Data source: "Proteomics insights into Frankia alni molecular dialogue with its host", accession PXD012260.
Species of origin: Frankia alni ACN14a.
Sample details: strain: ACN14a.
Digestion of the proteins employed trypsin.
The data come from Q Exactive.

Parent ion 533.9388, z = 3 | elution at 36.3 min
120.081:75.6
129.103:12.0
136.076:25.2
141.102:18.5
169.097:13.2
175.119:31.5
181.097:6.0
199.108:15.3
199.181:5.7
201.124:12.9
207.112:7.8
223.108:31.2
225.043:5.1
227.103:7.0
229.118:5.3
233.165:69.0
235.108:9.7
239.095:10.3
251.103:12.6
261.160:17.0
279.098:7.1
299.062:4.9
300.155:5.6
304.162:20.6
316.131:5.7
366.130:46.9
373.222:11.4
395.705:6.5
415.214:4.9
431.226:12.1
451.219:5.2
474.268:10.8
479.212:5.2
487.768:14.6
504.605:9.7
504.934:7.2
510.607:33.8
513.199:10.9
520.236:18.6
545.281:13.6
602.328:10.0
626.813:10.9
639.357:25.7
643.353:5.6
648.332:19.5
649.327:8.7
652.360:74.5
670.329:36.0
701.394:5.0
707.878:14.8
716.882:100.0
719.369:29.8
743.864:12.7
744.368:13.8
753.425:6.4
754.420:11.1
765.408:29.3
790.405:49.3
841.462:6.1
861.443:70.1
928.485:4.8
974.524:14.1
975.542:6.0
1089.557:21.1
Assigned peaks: y1 at 175.119, y2 at 304.162, y4 at 520.236, y5 at 648.332, y6 at 719.369, y7 at 790.405, y7 2+ at 395.705, y8 at 861.443, y8 2+ at 431.226, y9 at 974.524, y9 2+ at 487.768, y10 at 1089.557, y10 2+ at 545.281, y11 2+ at 626.813, y12 2+ at 670.329, y13 2+ at 743.864, b2 at 261.160, a2 at 233.165, int. DI-CO at 201.124, int. FS-CO at 207.112, int. SY-CO at 223.108, int. DI at 229.118, int. FS at 235.108, int. SY at 251.103, int. YD at 279.098, int. DIA at 300.155, int. SYD at 366.130, int. SYDI at 479.212, int. FSYD at 513.199, Imm-F at 120.081, Imm-Y at 136.076, y13 2+ M+1 at 744.368
Top candidate: IFSYDIAAAKSEER
P(correct): 99%
Formula: C71H110N18O24
Calculated monoisotopic mass: 1598.7940 Da
Error: +0.3 ppm
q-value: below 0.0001
Neutral mass: 1598.795 Da
Another precursor seems to contribute: APEGIRFEVQTPTR [z=3] - b2 at 169.097, y3 at 373.222, y4 at 474.268, y5 at 602.328, y6 at 701.394